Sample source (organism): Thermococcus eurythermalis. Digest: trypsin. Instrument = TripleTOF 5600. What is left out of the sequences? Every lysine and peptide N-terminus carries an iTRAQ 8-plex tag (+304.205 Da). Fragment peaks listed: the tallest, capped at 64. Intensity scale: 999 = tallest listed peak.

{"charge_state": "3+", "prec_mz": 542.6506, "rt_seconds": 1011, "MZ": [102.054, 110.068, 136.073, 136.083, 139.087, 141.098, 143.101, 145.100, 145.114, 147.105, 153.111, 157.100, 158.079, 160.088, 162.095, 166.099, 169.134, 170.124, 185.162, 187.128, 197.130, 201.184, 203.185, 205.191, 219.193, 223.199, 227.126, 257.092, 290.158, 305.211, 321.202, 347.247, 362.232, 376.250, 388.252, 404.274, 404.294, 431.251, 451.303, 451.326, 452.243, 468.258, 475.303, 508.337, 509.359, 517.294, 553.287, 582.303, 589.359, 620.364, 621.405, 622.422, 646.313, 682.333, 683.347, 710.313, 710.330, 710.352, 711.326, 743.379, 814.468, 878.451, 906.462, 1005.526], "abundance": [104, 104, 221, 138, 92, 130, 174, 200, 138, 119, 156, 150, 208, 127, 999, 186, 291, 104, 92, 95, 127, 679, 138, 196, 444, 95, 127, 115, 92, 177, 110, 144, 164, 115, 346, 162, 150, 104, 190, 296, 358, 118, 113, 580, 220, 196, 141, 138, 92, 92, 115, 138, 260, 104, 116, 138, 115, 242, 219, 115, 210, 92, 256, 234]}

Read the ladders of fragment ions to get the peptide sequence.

The neutral mass of the precursor (m/z 542.6506, 3+) is 1624.930 Da.

y ladder, read from the C-terminal end, beginning with water plus a proton (19.018):
y1 451.326: +432.308 = K(+304.21)
y2 508.337: +57.011 = G
y3 621.405: +113.068 = L/I
The gap from the last y ion to the whole peptide (MH+) is 1004.53, which corresponds to an unread stretch

b series read N-terminus first; origin at a proton (1.007):
b1 452.243: +451.236 = M(+15.99) with the terminal +304.21
b3 710.330: +258.087 = maybe E + E
b5 906.462: +196.132 = maybe P + V; order not shown
b6 1005.526: +99.064 = V
Last b ion to whole peptide (MH+, less water): 602.40 = an unread stretch

These steps get as far as M(+15.99){258.087}{196.132}VLGK, leaving the gaps open. Leu and Ile weigh the same, so both are written L.

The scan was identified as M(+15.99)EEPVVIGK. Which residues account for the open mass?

EE accounts for the 258.087 gap (calc. 258.085).
PV accounts for the 196.132 gap (calc. 196.121).
The peptide's calculated mass is 1624.932 Da.

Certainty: high, 99%
Annotated peaks:
imm. E: 102.054
whole tag: 305.211
y(1): 451.326
b(1): 452.243
y(2): 508.337
b(2)-CH4SO: 517.294
a(2): 553.287
y(3): 621.405
a(3): 682.333
b(3): 710.330
b(4)-CH4SO: 743.379
a(5): 878.451
b(5): 906.462
b(6): 1005.526